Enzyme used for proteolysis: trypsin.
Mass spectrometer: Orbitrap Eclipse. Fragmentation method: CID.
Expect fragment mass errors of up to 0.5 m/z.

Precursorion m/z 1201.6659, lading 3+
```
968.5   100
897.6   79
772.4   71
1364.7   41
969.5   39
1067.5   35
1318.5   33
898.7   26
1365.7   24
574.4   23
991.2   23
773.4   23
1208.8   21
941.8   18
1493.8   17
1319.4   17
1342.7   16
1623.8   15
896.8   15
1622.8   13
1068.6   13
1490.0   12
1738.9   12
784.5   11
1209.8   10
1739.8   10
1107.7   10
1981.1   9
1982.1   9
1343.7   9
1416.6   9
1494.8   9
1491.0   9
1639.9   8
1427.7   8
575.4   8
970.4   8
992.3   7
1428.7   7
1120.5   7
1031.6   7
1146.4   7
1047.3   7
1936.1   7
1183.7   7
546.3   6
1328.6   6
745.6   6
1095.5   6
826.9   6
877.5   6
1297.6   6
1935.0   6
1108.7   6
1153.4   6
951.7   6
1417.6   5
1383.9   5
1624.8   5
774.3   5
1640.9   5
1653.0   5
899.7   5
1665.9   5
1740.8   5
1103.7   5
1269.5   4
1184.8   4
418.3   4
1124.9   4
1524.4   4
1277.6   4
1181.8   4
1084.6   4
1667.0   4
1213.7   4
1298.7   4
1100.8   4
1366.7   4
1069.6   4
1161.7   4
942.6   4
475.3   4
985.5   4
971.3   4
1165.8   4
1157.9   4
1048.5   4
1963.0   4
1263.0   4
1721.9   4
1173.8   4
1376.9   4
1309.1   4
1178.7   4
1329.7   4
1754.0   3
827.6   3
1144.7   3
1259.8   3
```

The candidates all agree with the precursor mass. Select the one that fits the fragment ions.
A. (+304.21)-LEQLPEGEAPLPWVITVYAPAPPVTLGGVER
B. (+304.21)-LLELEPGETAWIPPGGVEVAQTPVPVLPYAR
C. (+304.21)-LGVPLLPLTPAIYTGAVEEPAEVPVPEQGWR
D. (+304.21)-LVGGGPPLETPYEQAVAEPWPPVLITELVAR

C
For the b and y ions, the match counts are 3 for A, 5 for B, 21 for C and 5 for D.

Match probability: 0.99
Assignments: 772.4: y6, 968.5: y8 +PV, 1067.5: y9 +V, 1364.7: y12 +PAE, 1493.8: y13 +E, 1622.8: y14 +E, 1721.9: y15 +V, 475.3: b2 +(+304.21)-LG, 574.4: b3 +V, 784.5: b5 +PL, 897.6: b6 +L, 1107.7: b8 +PL, 1208.8: b9 +T, 1376.9: b11 +PA, 1490.0: b12 +I, 1653.0: b13 +Y, 1754.0: b14 +T, 941.8: b16^2 +GA, 1981.1: b17 +V, 991.2: b17^2, 1318.5: b23^2, 1416.6: b25^2 +PV, 575.4: b3 M+1, 773.4: y6 M+1, 898.7: b6 M+1, 969.5: y8 M+1, 1068.6: y9 M+1, 1108.7: b8 M+1, 1209.8: b9 M+1, 1365.7: y12 M+1, 1491.0: b12 M+1, 1494.8: y13 M+1, 1623.8: y14 M+1, 1982.1: b17 M+1